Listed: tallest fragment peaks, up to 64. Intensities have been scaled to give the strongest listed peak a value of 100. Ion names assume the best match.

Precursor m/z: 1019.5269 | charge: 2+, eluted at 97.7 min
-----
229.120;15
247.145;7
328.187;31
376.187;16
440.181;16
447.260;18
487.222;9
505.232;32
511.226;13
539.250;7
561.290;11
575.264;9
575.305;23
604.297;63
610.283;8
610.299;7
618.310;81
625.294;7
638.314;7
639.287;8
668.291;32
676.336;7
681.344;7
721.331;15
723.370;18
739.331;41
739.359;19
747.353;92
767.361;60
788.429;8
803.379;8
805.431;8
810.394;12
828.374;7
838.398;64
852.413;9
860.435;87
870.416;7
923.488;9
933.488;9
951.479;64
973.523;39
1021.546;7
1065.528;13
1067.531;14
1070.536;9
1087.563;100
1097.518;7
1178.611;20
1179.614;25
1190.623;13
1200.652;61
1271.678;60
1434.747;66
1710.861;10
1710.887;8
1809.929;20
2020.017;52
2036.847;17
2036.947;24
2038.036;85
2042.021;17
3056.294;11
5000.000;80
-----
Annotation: [(229.120, "b2"), (247.145, "internal-VF"), (328.187, "b3"), (376.187, "internal-EVF"), (440.181, "internal-FEY"), (505.232, "internal-EVFE"), (539.250, "internal-VFEY"), (561.290, "y5"), (604.297, "b5"), (618.310, "y6"), (747.353, "y7"), (767.361, "b6"), (838.398, "b7"), (860.435, "y8"), (923.488, "a8"), (951.479, "b8"), (973.523, "y9"), (1065.528, "b9"), (1070.536, "y10-NH3"), (1087.563, "y10"), (1178.611, "b10"), (1179.614, "b10 isotope"), (1200.652, "y11"), (1271.678, "y12"), (1434.747, "y13"), (1710.861, "y15"), (1809.929, "y16"), (2038.036, "p")]
Possible sequences: {"VEVFEYALNLLEGDDLAK": "secure, 99%"}
Mods: none | Calculated mass: 2037.0306 Da | Matched intensity: 67% | Cleavages seen: 11 of 17 | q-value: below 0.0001

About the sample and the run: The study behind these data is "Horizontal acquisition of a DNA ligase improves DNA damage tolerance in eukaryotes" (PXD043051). organism=Adineta vaga. Experimental condition: material: whole animal soluble protein extract. The proteins were cleaved with trypsin. Spectrometer: timsTOF Pro.